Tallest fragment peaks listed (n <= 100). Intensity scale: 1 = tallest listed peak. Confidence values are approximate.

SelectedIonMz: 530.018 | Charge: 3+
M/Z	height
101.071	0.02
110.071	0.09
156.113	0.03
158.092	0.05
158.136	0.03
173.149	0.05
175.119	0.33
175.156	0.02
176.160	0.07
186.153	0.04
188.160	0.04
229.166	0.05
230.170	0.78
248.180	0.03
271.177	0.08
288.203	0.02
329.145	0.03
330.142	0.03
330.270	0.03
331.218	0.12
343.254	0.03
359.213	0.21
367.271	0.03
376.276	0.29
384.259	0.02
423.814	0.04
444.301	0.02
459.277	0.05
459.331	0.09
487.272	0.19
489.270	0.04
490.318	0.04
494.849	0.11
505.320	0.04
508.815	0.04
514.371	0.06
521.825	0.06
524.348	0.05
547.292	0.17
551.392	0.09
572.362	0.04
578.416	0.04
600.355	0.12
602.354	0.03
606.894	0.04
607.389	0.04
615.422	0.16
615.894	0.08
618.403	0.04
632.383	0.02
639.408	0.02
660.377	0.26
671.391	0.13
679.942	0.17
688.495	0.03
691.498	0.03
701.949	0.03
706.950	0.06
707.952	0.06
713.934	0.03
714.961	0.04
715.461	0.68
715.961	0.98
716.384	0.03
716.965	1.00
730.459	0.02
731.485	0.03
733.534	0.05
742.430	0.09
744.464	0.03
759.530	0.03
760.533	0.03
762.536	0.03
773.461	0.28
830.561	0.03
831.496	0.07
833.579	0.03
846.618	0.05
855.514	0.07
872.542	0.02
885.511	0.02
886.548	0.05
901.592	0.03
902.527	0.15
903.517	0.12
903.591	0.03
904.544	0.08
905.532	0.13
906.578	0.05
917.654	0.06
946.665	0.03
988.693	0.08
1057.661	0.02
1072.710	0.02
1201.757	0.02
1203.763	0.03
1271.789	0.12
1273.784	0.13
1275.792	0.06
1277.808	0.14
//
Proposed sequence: [+229.1629]-EQLAALK[+229.1629]K[+229.1629] 0.99
Molecular formula: C64[13C]12H133N14[15N]3O18 | Theoretical neutral mass: 1587.0328 Da | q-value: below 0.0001 | Protein's organism: Rattus norvegicus | Residues the ladder does not order: none
Fragment ions:
101.071  Imm-Q
230.170  tag ion
331.218  a_1
359.213  b_1
367.271  y_2^2
376.276  y_1
423.814  y_3^2
459.277  a_2
459.331  y_4^2
487.272  b_2
494.849  y_5^2
524.348  prec-NH3^3
551.392  y_6^2
572.362  a_3
600.355  b_3
606.894  b_7^2
615.422  y_7^2
671.391  b_4
733.534  y_2
742.430  b_5
846.618  y_3
855.514  b_6
917.654  y_4
988.693  y_5

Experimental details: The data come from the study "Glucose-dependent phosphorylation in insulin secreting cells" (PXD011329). The sample was obtained from Rattus norvegicus. The sample: strain: INS-1E; material: cell lysate; medium: Krebs-Ringer bicarbonate HEPES buffer; multiplexed conditions: high glucose 16.7 mM and low glucose 2.5 mM at 5, 30 and 60 min. Proteins were cut into peptides with trypsin. The experiment used LTQ Orbitrap Elite as its mass spectrometer.